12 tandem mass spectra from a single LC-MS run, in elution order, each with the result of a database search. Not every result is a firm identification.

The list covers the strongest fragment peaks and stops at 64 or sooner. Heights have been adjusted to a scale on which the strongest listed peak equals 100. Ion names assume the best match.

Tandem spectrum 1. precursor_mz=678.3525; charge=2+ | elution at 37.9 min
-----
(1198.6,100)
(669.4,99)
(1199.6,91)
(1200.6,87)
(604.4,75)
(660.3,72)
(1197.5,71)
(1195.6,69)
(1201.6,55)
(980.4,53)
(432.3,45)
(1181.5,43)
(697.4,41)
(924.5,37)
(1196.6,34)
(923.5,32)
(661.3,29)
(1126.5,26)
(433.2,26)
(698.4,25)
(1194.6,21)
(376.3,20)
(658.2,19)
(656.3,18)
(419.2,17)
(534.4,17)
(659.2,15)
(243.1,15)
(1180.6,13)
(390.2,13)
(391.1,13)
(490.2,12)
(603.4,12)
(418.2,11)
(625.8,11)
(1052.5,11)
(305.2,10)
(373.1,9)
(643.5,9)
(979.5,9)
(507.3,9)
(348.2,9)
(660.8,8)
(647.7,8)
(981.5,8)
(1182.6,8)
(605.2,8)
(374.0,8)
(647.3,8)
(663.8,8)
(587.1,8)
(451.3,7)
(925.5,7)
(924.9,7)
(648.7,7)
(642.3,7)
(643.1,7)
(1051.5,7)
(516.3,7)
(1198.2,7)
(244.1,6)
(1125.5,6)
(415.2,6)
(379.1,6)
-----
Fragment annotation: 432.3 (y(4)), 658.2 (y(6) +PE), 979.5 (y(9) +GTY), 490.2 (y(9)²⁺), 376.3 (b(1) +[TMTpro]-A), 534.4 (b(3) +GT), 697.4 (b(4) +Y), 923.5 (b(6) +PE), 980.4 (b(7) +G), 1051.5 (b(8) +A), 1180.6 (b(9) +E), 516.3 (b(3)-H2O), 348.2 (a(1)), 981.5 (b(7)+i)
Proposed sequence: [TMTpro]-AGTYPEGAER at M+1 (0.99)

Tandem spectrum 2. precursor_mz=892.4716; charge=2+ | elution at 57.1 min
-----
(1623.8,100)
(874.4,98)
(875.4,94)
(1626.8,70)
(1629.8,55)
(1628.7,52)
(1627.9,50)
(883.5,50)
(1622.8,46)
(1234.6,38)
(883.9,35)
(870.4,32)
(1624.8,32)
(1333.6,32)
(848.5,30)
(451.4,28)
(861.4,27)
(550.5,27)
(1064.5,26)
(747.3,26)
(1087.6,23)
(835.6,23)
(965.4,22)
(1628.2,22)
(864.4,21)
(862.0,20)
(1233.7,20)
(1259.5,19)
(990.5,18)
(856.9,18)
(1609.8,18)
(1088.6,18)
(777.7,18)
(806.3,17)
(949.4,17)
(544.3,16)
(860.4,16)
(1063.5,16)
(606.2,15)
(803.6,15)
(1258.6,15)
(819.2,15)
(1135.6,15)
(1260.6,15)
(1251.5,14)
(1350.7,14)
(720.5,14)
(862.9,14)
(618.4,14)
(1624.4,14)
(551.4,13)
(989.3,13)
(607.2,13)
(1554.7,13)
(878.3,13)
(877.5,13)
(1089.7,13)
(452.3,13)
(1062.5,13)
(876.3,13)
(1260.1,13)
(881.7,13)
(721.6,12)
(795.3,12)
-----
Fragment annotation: 795.3 (y(6)), 618.4 (b(3) +[TMTpro]-NQA), 747.3 (b(4) +E), 1087.6 (b(7) +QLV), 1233.7 (b(8)-NH3), 883.9 (p-NH3²⁺), 1088.6 (b(7)+i)
Proposed sequence: [TMTpro]-NQAEQLVYQTER at M+1 (0.35)

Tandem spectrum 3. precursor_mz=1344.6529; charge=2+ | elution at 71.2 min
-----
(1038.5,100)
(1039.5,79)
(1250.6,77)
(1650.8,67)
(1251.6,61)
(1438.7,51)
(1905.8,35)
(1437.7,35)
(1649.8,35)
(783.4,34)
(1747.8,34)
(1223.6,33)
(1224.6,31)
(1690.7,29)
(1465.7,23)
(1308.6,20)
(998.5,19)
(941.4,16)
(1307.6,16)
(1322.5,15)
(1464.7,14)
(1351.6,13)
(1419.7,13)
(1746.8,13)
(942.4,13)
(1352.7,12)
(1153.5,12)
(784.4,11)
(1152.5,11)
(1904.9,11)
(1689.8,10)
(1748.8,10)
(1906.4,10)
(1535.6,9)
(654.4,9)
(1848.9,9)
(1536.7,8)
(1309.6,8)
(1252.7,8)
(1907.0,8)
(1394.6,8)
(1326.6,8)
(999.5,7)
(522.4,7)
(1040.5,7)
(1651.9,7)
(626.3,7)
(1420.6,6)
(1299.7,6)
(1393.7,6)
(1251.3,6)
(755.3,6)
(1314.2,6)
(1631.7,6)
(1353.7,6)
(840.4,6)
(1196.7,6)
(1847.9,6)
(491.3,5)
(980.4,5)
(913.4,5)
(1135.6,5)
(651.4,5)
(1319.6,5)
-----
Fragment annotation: 522.4 (y(4)), 651.4 (y(5) +E), 1038.5 (y(9)), 1153.5 (y(10) +D), 1250.6 (y(11) +P), 1351.6 (y(12) +T), 1464.7 (y(13) +I), 1535.6 (y(14) +A), 1689.8 (y(16) +PG), 1746.8 (y(17) +G), 1847.9 (y(18) +T), 1904.9 (y(19) +G), 491.3 (b(2) +[TMTpro]-EG), 654.4 (b(3) +Y), 783.4 (b(4) +E), 840.4 (b(5) +G), 941.4 (b(6) +T), 998.5 (b(7) +G), 1152.5 (b(9) +PG), 1223.6 (b(10) +A), 1437.7 (b(12) +IT), 1649.8 (b(14) +PD), 980.4 (b(7)-H2O), 1419.7 (b(12)-H2O), 1631.7 (b(14)-H2O), 1848.9 (b(16)-H2O), 755.3 (a(4)), 913.4 (a(6)), 1308.6 (a(11)), 784.4 (b(4)+i), 999.5 (b(7)+i), 1039.5 (y(9)+i), 1224.6 (b(10)+i), 1352.7 (y(12)+i), 1420.6 (b(12)-H2O+i), 1536.7 (y(14)+i)
Proposed sequence: [TMTpro]-EGYEGTGPGAITPDGC[Carbamidomethyl]AVELYAR at M+1 (0.99)

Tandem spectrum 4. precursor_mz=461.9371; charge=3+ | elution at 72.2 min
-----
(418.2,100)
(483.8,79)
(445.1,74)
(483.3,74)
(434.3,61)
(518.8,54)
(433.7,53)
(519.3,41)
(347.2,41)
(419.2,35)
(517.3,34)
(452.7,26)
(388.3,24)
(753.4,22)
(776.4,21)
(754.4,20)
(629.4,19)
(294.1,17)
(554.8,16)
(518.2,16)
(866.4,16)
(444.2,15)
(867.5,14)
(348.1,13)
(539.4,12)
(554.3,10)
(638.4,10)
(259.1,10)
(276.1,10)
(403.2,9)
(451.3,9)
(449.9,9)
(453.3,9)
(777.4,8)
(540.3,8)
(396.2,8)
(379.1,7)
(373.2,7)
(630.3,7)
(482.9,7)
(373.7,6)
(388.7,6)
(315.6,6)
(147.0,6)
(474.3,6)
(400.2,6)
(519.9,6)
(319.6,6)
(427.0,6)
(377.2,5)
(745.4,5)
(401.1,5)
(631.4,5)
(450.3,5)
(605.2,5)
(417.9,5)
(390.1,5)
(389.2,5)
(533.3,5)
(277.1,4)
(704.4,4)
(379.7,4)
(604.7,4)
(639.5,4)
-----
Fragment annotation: 276.1 (y(2) +TR), 347.2 (y(3) +A), 418.2 (y(4) +A), 517.3 (y(5) +V), 745.4 (y(7) +DL), 373.2 (y(7)²⁺), 539.4 (b(2) +[TMTpro]-YA), 638.4 (b(3) +V), 753.4 (b(4) +D), 866.4 (b(5) +L), 433.7 (b(5)²⁺), 483.3 (b(6)²⁺ +V), 518.8 (b(7)²⁺ +A), 554.8 (b(8)²⁺ +A), 400.2 (y(4)-H2O), 474.3 (b(6)-H2O²⁺), 259.1 (y(2)-NH3 or y(5)²⁺), 419.2 (y(4)+i), 639.5 (b(3)+i)
Proposed sequence: [TMTpro]-YAVDLVAATR at M+1 (0.99)

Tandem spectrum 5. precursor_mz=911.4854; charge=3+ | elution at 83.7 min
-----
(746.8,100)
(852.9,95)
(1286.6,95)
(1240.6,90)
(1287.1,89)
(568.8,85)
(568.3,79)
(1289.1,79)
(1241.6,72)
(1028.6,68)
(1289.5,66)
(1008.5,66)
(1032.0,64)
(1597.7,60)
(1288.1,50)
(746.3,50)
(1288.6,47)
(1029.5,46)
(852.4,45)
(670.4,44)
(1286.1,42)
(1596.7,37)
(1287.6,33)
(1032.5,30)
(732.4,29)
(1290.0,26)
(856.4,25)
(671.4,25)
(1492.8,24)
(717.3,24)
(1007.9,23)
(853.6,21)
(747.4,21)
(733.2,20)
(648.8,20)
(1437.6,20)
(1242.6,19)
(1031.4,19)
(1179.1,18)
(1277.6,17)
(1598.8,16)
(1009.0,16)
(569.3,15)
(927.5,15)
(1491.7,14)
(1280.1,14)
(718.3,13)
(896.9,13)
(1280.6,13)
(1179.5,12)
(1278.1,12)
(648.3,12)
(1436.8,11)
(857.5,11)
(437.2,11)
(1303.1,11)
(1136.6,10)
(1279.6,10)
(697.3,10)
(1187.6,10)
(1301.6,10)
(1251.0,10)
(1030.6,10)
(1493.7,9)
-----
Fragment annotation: 670.4 (y(6)), 927.5 (y(9) +AGE), 1028.6 (y(10) +T), 1240.6 (y(12) +PD), 1436.8 (y(14) +PV), 1596.7 (y(15) +C[Carbamidomethyl]), 1008.5 (y(18)²⁺ +RFD), 717.3 (b(4)), 437.2 (b(5)²⁺ +R), 568.3 (b(7)²⁺ +FD), 648.8 (b(8)²⁺ +C[Carbamidomethyl]), 1491.7 (b(10) +PV), 746.8 (b(10)²⁺), 852.9 (b(12)²⁺ +PD), 1032.0 (b(16)²⁺), 1136.6 (b(18)²⁺ +PL), 1187.6 (b(19)²⁺ +T), 1279.6 (b(21)²⁺ +IA), 1277.6 (b(8)-H2O), 856.4 (y(8) or y(16)²⁺), 671.4 (y(6)+i), 718.3 (b(4)+i), 1029.5 (y(10)+i), 1241.6 (y(12)+i)
Proposed sequence: [TMTpro]-ALLDRFDC[Carbamidomethyl]PVPDTAGEPLTIAR at M+1 (0.99)

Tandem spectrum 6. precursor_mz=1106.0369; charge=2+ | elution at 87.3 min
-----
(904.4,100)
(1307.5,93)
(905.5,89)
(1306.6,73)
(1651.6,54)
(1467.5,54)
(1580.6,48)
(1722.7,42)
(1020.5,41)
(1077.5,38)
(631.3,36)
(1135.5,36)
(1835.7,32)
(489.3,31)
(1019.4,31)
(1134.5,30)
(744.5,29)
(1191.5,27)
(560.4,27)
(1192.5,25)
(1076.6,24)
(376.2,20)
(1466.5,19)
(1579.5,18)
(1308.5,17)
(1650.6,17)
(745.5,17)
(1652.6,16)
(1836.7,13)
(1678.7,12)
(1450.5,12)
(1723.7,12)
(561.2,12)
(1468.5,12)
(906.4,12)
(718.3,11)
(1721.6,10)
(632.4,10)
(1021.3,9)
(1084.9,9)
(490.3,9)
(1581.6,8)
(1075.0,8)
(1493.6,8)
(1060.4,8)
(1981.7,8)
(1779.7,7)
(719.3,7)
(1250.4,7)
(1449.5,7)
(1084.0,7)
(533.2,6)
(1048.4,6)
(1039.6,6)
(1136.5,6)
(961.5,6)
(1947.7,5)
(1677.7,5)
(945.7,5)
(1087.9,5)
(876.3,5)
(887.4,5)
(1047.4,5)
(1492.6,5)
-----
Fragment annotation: 533.2 (y(4)), 719.3 (y(6) +GQ[Deamidated]), 1020.5 (y(8) +DW), 1135.5 (y(9) +D), 1250.4 (y(10) +D), 1307.5 (y(11) +G), 1467.5 (y(12) +C[Carbamidomethyl]), 1580.6 (y(13) +L), 1651.6 (y(14) +A), 1722.7 (y(15) +A), 1835.7 (y(16) +L), 376.2 (b(1) +[TMTpro]-A), 489.3 (b(2) +L), 560.4 (b(3) +A), 631.3 (b(4) +A), 744.5 (b(5) +L), 904.4 (b(6) +C[Carbamidomethyl]), 961.5 (b(7) +G), 1076.6 (b(8) +D), 1191.5 (b(9) +D), 1306.6 (b(10) +D), 1492.6 (b(11) +W), 1678.7 (b(13) +GQ[Deamidated]), 1779.7 (b(14) +T), 1449.5 (y(12)-H2O), 1450.5 (y(12)-NH3), 1947.7 (b(15)-H2O), 1048.4 (a(8)), 490.3 (b(2)+i), 561.2 (b(3)+i), 632.4 (b(4)+i), 745.5 (b(5)+i), 1021.3 (y(8)+i), 1136.5 (y(9)+i), 1192.5 (b(9)+i), 1308.5 (y(11)+i), 1468.5 (y(12)+i), 1581.6 (y(13)+i), 1652.6 (y(14)+i), 1723.7 (y(15)+i), 1836.7 (y(16)+i)
Proposed sequence: [TMTpro]-ALAALC[Carbamidomethyl]GDDDWGQ[Deamidated]TWAR (0.90)

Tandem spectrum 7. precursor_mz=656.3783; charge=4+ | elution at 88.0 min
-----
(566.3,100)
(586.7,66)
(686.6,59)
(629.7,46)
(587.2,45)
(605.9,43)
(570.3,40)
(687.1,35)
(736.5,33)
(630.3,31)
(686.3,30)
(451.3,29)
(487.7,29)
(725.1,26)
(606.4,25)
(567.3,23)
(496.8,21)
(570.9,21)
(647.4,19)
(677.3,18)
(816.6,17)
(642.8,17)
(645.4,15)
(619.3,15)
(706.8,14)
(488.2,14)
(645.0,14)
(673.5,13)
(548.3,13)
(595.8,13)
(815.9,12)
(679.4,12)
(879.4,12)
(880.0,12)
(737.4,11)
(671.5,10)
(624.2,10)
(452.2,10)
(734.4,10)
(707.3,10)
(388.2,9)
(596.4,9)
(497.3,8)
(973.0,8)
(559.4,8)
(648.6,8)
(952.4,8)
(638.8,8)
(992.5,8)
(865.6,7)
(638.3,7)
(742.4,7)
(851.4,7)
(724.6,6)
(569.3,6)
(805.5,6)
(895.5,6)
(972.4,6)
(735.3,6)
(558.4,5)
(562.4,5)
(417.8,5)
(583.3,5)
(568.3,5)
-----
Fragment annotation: 451.3 (y(1) +K[TMTpro]), 566.3 (y(2) +D), 679.4 (y(3) +L), 736.5 (y(4) +G), 865.6 (y(5) +E), 742.4 (y(8)²⁺ +ADK[TMTpro]), 815.9 (y(9)²⁺ +F), 851.4 (y(10)²⁺ +A), 558.4 (b(3) +[TMTpro]-PGV), 671.5 (b(4) +L), 992.5 (b(7) +YSA), 570.3 (b(8)²⁺ +F), 605.9 (b(9)²⁺ +A), 879.4 (b(11)²⁺ +DK[TMTpro]), 548.3 (y(2)-H2O), 452.2 (y(1)+i), 567.3 (y(2)+i), 737.4 (y(4)+i)
Proposed sequence: [TMTpro]-PGVLYSAFADK[TMTpro]EGLDK[TMTpro] (0.99)

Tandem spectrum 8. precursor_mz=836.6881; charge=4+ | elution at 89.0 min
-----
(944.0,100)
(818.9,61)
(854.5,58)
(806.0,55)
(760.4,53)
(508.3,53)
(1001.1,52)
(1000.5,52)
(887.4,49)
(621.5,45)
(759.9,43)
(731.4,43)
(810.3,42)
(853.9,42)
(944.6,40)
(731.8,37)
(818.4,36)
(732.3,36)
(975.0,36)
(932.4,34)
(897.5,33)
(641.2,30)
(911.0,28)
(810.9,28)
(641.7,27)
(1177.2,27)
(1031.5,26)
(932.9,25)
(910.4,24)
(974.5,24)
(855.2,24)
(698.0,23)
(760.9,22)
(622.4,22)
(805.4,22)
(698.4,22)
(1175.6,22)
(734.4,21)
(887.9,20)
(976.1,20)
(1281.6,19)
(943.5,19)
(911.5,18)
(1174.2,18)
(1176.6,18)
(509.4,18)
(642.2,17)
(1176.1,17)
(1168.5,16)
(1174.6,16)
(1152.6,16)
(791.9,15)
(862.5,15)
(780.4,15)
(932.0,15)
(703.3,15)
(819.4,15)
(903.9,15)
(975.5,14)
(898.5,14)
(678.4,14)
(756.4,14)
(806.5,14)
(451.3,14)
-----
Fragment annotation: 451.3 (y(1) +K[TMTpro]), 887.4 (y(5)), 944.6 (y(6) +G), 731.4 (y(11)²⁺), 759.9 (y(12)²⁺ +G), 810.3 (y(13)²⁺ +T), 853.9 (y(14)²⁺ +S), 910.4 (y(15)²⁺ +I), 974.5 (y(16)²⁺ +Q), 1031.5 (y(17)²⁺ +I), 780.4 (b(5)), 1168.5 (b(9)), 818.9 (b(13)²⁺), 1281.6 (b(10) or y(22)²⁺)
Proposed sequence: [TMTpro]-GFAEAESDGIIQISTGGAEFLGGQHNK[TMTpro] at M+2 (0.98)

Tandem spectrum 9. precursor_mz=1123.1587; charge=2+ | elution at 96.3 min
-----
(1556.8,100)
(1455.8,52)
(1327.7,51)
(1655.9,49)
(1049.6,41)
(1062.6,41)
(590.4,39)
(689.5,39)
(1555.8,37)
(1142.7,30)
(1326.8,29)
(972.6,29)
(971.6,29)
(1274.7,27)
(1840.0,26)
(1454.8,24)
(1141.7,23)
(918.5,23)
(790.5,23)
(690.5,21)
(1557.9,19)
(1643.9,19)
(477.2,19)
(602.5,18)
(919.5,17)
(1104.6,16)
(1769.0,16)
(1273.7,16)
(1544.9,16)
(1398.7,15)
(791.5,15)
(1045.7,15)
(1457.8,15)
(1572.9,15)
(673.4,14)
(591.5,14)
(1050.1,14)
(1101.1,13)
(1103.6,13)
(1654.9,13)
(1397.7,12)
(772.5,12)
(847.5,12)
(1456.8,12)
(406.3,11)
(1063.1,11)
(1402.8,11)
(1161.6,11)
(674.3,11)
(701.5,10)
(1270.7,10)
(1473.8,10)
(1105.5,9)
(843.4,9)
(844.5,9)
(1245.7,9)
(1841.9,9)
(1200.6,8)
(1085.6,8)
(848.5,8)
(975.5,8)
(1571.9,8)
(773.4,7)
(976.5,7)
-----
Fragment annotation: 602.5 (y(6)), 673.4 (y(7) +A), 843.4 (y(9) +AV), 971.6 (y(11) +GA), 1141.7 (y(13) +GI), 1270.7 (y(14) +Q[Deamidated]), 1327.7 (y(15) +G), 1398.7 (y(16) +A), 1455.8 (y(17) +G), 1556.8 (y(18) +T), 1655.9 (y(19) +V), 1769.0 (y(20) +L), 1840.0 (y(21) +A), 406.3 (b(1) +[TMTpro]-T), 477.2 (b(2) +A), 590.4 (b(3) +L), 689.5 (b(4) +V), 790.5 (b(5) +T), 847.5 (b(6) +G), 918.5 (b(7) +A), 975.5 (b(8) +G), 1104.6 (b(9) +Q[Deamidated]), 1161.6 (b(10) +G), 1274.7 (b(11) +I), 1402.8 (b(13) +GA), 1473.8 (b(14) +A), 1572.9 (b(15) +V), 1643.9 (b(16) +A), 1555.8 (b(15)-NH3), 1544.9 (a(15)), 772.5 (y(8) or b(5)-H2O), 591.5 (b(3)+i), 690.5 (b(4)+i), 919.5 (b(7)+i), 1105.5 (b(9)+i), 1557.9 (y(18)+i)
Proposed sequence: [TMTpro]-TALVTGAGQ[Deamidated]GIGAAVATALAAR (0.90)

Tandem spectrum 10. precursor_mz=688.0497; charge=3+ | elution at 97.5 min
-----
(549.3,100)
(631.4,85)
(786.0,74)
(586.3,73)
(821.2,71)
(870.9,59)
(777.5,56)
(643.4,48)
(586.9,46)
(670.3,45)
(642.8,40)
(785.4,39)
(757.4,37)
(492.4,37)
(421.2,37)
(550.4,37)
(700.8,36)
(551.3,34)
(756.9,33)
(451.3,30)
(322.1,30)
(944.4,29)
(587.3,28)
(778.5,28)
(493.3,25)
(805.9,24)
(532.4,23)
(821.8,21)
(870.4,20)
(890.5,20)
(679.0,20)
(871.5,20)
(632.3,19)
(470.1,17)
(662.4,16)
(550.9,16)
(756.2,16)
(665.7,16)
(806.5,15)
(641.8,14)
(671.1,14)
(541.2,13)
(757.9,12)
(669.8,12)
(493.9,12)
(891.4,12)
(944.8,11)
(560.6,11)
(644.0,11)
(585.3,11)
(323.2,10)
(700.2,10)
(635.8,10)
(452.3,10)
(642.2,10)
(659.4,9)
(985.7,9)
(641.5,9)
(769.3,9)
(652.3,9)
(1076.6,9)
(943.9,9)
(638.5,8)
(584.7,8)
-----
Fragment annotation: 322.1 (y(2) +FR), 421.2 (y(3) +V), 492.4 (y(4) +A), 549.3 (y(5) +G), 662.4 (y(6) +L), 777.5 (y(7) +D), 890.5 (y(8) +L), 1076.6 (y(10) +DA), 821.8 (y(16)²⁺), 532.4 (b(2) +[TMTpro]-NL), 631.4 (b(3) +V), 985.7 (b(7)), 550.9 (b(8)²⁺ +D), 586.3 (b(9)²⁺ +A), 642.8 (b(10)²⁺ +L), 700.8 (b(11)²⁺ +D), 757.4 (b(12)²⁺ +L), 785.4 (b(13)²⁺ +G), 821.2 (b(14)²⁺ +A), 870.9 (b(15)²⁺ +V), 943.9 (b(16)²⁺ +F), 550.4 (y(5)+i), 632.3 (b(3)+i), 778.5 (y(7)+i), 891.4 (y(8)+i)
Proposed sequence: [TMTpro]-NLVGPEADALDLGAVFR at M+1 (0.99)

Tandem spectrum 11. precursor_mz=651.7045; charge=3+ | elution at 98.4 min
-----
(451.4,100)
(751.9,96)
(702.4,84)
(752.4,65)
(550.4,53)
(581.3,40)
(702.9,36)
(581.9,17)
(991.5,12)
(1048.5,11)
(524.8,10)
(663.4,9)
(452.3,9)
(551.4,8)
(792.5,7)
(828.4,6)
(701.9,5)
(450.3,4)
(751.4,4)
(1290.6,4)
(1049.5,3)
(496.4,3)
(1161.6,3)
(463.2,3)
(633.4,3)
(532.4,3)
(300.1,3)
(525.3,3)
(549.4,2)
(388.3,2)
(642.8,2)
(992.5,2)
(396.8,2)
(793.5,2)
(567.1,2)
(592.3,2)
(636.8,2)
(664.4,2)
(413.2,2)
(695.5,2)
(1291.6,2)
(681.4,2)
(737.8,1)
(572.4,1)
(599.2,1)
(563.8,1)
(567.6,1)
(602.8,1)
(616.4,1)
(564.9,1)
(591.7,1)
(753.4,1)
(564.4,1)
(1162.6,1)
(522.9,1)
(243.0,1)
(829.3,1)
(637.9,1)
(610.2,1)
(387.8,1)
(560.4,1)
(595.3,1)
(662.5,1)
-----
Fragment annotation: 451.4 (y(1) +K[TMTpro]), 550.4 (y(2) +V), 663.4 (y(3) +L), 792.5 (y(4) +E), 396.8 (y(4)²⁺), 828.4 (b(5)), 991.5 (b(6) +Y), 496.4 (b(6)²⁺), 1048.5 (b(7) +G), 524.8 (b(7)²⁺), 1161.6 (b(8) +I), 581.3 (b(8)²⁺), 1290.6 (b(9) +E), 702.4 (b(10)²⁺ +L), 751.9 (b(11)²⁺ +V), 532.4 (y(2)-H2O), 452.3 (y(1)+i), 551.4 (y(2)+i), 664.4 (y(3)+i), 793.5 (y(4)+i), 829.3 (b(5)+i), 992.5 (b(6)+i), 1049.5 (b(7)+i), 1162.6 (b(8)+i), 1291.6 (b(9)+i)
Proposed sequence: [TMTpro]-GN[Deamidated]GFFYGIELVK[TMTpro] (0.95)

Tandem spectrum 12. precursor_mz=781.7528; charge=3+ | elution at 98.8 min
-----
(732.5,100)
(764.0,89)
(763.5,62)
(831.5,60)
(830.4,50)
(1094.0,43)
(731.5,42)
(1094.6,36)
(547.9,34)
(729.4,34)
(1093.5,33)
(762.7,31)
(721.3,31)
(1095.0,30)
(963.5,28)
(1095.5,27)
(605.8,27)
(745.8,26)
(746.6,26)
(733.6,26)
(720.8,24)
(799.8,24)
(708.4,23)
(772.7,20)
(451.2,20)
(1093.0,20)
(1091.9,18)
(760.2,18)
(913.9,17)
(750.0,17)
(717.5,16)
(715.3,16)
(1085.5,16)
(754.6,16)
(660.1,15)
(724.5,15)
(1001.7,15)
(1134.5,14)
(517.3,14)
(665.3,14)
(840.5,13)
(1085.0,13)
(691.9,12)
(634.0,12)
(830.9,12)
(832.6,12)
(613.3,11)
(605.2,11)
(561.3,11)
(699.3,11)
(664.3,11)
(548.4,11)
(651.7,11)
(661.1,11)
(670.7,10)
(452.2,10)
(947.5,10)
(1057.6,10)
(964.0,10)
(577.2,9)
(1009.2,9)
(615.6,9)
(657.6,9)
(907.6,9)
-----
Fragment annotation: 1094.6 (y(9)), 547.9 (y(9)²⁺), 605.2 (y(10)²⁺ +D), 762.7 (y(13)²⁺ +EAD), 517.3 (b(2) +[TMTpro]-LV), 664.3 (b(3) +F), 721.3 (b(4) +G), 947.5 (b(6) +PE), 613.3 (y(5)-NH3)
Proposed sequence: [TMTpro]-LVFGPEADDAVFFDALRR at M+1 (0.99)

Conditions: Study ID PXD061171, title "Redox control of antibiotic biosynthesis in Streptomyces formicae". The sample derives from Streptomyces formicae. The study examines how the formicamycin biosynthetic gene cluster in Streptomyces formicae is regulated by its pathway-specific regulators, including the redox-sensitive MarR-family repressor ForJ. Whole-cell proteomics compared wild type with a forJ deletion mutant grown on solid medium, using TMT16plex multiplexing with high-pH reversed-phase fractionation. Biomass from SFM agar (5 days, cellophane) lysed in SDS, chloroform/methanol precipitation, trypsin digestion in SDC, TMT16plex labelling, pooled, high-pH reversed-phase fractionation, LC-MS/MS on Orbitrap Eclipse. Protein digestion was performed with trypsin. Mass spectrometer: Orbitrap Eclipse. Fragmentation method: CID. The fragment scans are low resolution (about ±0.5 m/z).